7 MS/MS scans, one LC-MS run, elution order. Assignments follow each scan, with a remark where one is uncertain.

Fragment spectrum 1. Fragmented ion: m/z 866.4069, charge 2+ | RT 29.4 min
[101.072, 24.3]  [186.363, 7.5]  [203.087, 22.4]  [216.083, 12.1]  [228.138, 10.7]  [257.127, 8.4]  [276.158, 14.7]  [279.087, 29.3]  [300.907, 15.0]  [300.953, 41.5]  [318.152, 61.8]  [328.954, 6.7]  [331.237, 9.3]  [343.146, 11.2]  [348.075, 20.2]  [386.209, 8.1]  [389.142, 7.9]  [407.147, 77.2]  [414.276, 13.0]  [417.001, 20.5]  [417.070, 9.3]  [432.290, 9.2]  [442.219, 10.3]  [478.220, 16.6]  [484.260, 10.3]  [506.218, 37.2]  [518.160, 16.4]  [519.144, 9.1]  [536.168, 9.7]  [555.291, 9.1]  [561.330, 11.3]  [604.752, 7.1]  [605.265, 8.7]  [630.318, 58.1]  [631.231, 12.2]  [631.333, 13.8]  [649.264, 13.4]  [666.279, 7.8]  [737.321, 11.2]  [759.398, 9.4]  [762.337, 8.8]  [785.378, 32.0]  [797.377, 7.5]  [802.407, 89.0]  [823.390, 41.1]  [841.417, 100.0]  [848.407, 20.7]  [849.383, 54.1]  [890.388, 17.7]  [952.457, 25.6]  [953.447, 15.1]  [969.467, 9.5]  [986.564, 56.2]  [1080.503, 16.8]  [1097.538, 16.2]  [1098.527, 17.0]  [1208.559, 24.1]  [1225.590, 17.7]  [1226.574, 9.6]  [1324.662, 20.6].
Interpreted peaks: 101.072 is immonium Q; 276.158 is y2; 279.087 is b2; 343.146 is b3-CH4SO; 386.209 is y3-H2O; 389.142 is b3-H2O; 407.147 is b3; 442.219 is b4-CH4SO; 478.220 is a4; 484.260 is internal QVQQ; 506.218 is b4; 630.318 is y5; 762.337 is b6; 841.417 is y7; 890.388 is b7; 952.457 is y8-NH3; 969.467 is y8; 1080.503 is y9-NH3; 1097.538 is y9; 1208.559 is y10-NH3; 1225.590 is y10; 1324.662 is y11
Peptide: M[Oxidation]MQVQQQPNPEQEK picked at isotope +1, probability 55% / MM[Oxidation]QVQQQPNPEQEK picked at isotope +1, probability 40%
Precursor neutral mass: 1730.799 Da (M+1 peak)

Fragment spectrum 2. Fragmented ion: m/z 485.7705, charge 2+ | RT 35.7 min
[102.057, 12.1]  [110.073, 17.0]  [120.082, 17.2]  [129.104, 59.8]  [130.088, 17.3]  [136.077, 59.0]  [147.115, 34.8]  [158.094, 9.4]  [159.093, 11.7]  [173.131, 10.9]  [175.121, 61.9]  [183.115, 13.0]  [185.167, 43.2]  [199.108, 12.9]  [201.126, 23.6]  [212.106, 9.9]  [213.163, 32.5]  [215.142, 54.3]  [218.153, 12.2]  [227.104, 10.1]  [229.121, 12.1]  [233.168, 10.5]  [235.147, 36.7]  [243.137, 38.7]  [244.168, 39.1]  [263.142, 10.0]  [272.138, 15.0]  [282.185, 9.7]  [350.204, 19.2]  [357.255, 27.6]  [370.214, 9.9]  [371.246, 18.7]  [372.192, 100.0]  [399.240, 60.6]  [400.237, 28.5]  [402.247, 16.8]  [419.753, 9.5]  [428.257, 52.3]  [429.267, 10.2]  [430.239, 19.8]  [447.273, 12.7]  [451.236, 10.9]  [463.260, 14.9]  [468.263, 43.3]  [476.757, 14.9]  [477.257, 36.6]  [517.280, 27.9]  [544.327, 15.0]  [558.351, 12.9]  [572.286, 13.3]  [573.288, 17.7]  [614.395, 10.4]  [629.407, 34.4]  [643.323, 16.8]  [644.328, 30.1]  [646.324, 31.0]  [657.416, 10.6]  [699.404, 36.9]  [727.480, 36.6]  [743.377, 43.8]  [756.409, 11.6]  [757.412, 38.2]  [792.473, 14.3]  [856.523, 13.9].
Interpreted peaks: 158.094 is y1-NH3; 159.093 is immonium W; 175.121 is y1; 272.138 is b2; 350.204 is y5²⁺; 428.257 is y6²⁺; 477.257 is p-NH3²⁺; 699.404 is y5
Peptide: N[Deamidated]RPQWIR, probability 90%
Molecular formula: C43H67N15O11 | Explained intensity: 15% | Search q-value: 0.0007 | Precursor neutral mass: 969.526 Da

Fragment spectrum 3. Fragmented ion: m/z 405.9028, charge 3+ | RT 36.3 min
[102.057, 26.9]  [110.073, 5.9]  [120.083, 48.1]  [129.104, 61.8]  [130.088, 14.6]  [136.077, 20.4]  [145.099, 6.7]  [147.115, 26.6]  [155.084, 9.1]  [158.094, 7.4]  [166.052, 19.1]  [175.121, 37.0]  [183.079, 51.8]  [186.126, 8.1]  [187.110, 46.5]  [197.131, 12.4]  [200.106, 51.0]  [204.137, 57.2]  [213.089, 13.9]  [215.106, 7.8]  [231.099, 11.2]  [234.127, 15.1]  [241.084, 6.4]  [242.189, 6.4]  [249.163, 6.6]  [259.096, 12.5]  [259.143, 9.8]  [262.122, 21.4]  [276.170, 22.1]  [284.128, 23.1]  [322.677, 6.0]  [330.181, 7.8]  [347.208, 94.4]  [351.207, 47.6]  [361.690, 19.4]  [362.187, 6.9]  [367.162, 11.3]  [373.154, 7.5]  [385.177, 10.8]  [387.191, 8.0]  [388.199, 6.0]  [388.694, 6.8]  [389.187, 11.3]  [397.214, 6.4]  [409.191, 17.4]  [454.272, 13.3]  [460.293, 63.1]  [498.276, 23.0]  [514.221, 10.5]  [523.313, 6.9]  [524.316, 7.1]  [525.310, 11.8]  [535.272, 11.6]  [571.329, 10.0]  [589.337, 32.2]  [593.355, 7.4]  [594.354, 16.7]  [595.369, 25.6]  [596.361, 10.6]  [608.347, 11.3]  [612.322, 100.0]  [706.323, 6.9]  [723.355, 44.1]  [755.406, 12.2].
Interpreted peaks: 102.057 is immonium E; 158.094 is y1-NH3; 175.121 is y1; 242.189 is b2; 259.143 is y2-NH3; 276.170 is y2; 284.128 is internal PDA; 330.181 is y3-NH3; 347.208 is y3; 385.177 is internal PDAT; 397.214 is internal LPDA; 454.272 is b4; 460.293 is y4; 514.221 is internal PDATE; 525.310 is b5; 571.329 is y5-H2O; 589.337 is y5; 608.347 is b6-H2O; 755.406 is b7
Peptide: KLPDATEIATR picked at isotope +1, probability 99%
Molecular formula: C52H91N15O18 | Explained intensity: 31% | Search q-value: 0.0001 | Precursor neutral mass: 1214.687 Da (M+1 peak)

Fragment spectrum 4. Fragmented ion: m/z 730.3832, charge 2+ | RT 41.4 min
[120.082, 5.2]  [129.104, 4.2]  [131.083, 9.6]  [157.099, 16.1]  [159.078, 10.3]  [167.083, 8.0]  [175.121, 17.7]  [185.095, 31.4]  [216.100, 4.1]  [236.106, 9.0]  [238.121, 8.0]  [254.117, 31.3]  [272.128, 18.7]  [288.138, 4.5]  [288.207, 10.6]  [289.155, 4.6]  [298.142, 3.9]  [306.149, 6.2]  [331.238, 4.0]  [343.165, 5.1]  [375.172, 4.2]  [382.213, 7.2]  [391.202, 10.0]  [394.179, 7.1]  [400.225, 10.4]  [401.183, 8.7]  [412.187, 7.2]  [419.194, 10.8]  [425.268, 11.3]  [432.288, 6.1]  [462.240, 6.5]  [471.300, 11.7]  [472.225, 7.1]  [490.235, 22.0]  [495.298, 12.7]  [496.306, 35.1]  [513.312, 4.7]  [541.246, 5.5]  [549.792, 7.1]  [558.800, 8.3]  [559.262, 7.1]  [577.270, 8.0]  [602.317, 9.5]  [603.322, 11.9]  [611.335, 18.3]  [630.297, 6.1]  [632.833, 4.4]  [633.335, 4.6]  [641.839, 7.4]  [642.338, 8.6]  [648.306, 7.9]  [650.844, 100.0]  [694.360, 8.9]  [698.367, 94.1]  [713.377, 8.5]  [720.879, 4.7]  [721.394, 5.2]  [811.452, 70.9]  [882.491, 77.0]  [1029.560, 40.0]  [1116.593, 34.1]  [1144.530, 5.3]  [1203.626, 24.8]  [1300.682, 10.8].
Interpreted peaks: 120.082 is immonium F; 131.083 is a2; 157.099 is internal SP-CO; 159.078 is b2; 167.083 is internal SP-H2O; 175.121 is y1; 185.095 is internal SP; 238.121 is b3-H2O; 254.117 is internal SPS-H2O; 272.128 is internal SPS; 288.138 is internal SFA-H2O; 288.207 is y2; 306.149 is internal SFA; 343.165 is b4; 412.187 is b5-H2O; 419.194 is internal PSSF; 425.268 is y3; 490.235 is internal PSSFA; 496.306 is y4; 549.792 is y10-H2O²⁺; 558.800 is y10²⁺; 559.262 is b6-H2O; 577.270 is b6; 602.317 is y11²⁺; 603.322 is internal PSSFAI; 611.335 is y5; 630.297 is b7-H2O; 641.839 is y12-H2O²⁺; 642.338 is y12-H2O²⁺+i; 648.306 is b7; 650.844 is y12²⁺; 694.360 is y13²⁺; 698.367 is y6; 720.879 is p-H2O²⁺; 811.452 is y7; 882.491 is y8; 1029.560 is y9; 1116.593 is y10; 1203.626 is y11; 1300.682 is y12
Peptide: ASPSSFAISDAHLR picked at isotope +1, probability 99%
Molecular formula: C63H99N19O21 | Explained intensity: 84% | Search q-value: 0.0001 | Precursor neutral mass: 1458.752 Da (M+1 peak)

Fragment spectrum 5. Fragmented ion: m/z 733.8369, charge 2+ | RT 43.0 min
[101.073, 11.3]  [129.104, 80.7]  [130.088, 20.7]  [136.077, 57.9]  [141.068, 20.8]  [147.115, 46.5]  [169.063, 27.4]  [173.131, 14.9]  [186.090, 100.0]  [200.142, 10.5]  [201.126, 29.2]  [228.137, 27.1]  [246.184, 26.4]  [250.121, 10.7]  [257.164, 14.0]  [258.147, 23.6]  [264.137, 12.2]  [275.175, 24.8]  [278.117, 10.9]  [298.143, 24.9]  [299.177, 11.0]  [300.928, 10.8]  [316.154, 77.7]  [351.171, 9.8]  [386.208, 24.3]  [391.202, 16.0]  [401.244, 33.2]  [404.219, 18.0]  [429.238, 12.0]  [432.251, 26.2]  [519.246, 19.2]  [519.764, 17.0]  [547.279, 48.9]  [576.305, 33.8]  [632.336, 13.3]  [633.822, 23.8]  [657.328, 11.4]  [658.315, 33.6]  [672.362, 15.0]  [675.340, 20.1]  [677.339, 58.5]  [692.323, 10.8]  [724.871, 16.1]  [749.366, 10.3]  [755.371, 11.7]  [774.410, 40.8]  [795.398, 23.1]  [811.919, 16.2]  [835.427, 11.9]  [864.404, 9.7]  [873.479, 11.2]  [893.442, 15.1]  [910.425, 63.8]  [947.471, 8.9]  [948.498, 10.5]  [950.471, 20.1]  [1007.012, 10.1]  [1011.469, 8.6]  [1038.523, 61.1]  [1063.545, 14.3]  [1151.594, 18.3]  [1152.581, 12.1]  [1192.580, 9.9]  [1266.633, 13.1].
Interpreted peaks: 101.073 is a1; 136.077 is immonium Y; 264.137 is a2; 749.366 is y6; 864.404 is y7; 1011.469 is y8
Peptide: QYYFDEQGLM[Oxidation]R picked at isotope +1, probability 35%
Precursor neutral mass: 1465.659 Da (M+1 peak)

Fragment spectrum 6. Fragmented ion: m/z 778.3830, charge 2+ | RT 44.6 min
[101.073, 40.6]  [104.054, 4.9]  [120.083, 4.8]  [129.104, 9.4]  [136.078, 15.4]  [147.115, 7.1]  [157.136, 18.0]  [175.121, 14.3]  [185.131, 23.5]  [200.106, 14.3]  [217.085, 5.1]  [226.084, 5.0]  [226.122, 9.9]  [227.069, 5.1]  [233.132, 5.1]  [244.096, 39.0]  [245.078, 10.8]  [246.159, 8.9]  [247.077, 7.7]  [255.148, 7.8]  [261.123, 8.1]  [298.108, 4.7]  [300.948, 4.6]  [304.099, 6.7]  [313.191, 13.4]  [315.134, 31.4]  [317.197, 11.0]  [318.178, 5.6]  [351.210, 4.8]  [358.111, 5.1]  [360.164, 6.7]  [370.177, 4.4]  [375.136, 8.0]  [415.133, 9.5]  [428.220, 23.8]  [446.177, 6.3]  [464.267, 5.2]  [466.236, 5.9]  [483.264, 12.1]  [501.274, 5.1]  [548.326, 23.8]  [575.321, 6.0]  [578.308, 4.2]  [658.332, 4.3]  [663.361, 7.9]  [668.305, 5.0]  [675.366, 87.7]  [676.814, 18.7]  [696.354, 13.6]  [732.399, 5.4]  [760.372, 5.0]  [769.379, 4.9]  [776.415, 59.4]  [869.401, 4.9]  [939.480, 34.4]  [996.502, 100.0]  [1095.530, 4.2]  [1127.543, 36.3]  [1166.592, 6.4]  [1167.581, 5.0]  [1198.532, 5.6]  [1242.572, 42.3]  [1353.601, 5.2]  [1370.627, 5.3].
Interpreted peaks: 101.073 is immonium Q; 104.054 is immonium M; 120.083 is immonium F; 136.078 is immonium Y; 157.136 is a2; 175.121 is y1; 185.131 is b2; 200.106 is internal AQ; 244.096 is internal QD; 246.159 is y2; 247.077 is internal DM; 304.099 is internal DMG; 313.191 is b3; 315.134 is internal AQD; 317.197 is y3; 375.136 is internal QDM; 428.220 is b4; 446.177 is internal AQDM; 464.267 is y4; 578.308 is y5; 675.366 is y6; 676.814 is y12-H2O²⁺; 776.415 is y7; 939.480 is y8; 996.502 is y9; 1127.543 is y10; 1242.572 is y11; 1353.601 is y12-NH3; 1370.627 is y12
Peptide: IAQDMGYTPNFAAR picked at isotope +1, probability 99%
Molecular formula: C68H103N19O21S | Explained intensity: 74% | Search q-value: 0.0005 | Precursor neutral mass: 1554.751 Da (M+1 peak)

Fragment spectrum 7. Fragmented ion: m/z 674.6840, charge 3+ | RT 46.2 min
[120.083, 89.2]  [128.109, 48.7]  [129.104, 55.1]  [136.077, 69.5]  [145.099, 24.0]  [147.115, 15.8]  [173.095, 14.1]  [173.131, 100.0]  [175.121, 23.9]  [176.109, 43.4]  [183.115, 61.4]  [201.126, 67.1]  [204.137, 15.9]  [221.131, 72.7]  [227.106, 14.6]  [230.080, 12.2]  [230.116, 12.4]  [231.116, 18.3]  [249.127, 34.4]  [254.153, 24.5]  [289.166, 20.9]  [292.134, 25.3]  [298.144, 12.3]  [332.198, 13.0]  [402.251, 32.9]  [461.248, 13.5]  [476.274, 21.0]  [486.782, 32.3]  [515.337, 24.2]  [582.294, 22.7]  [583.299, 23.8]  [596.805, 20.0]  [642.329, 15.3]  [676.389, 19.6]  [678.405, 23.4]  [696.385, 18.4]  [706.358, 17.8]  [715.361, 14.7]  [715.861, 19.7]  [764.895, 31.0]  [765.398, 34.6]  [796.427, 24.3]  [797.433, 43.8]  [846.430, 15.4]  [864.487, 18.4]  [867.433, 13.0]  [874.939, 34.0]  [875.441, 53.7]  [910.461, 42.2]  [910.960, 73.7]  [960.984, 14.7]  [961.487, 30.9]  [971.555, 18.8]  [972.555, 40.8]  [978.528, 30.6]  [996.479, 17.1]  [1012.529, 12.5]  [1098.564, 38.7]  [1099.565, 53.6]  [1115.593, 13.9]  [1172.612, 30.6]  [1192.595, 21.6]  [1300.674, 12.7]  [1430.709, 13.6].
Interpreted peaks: 136.077 is immonium Y; 145.099 is internal TA-CO; 173.095 is internal TA; 173.131 is a2; 175.121 is y1; 183.115 is b2-H2O; 201.126 is b2; 230.116 is internal TAG; 254.153 is b3-H2O; 289.166 is y2; 292.134 is internal AGY; 402.251 is y3; 515.337 is y4; 642.329 is y10-NH3²⁺; 678.405 is y5; 706.358 is y11-H2O²⁺; 715.361 is y11²⁺; 715.861 is y11²⁺+i; 764.895 is y12²⁺; 765.398 is y12²⁺+i; 846.430 is y13²⁺; 864.487 is y6; 874.939 is y14²⁺; 875.441 is y14²⁺+i; 910.461 is y15²⁺; 910.960 is y15²⁺+i; 960.984 is y16²⁺; 961.487 is y16²⁺+i; 978.528 is y7; 1098.564 is y8-NH3; 1099.565 is y8-NH3+i; 1115.593 is y8; 1172.612 is y9; 1300.674 is y10
Peptide: VTAGYVEQGHNWYIINR picked at isotope +2, probability 99%
Molecular formula: C92H134N26O26 | Explained intensity: 58% | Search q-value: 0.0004 | Precursor neutral mass: 2021.030 Da (M+2 peak)

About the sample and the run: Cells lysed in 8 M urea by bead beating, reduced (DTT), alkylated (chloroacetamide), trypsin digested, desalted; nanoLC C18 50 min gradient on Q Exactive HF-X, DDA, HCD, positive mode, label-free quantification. Sample conditions: material: bacterial cells; medium: meat simulation medium; time: exponential growth phase. Proteolysis: trypsin. Mass spectrometer Q Exactive HF-X, fragmentation HCD.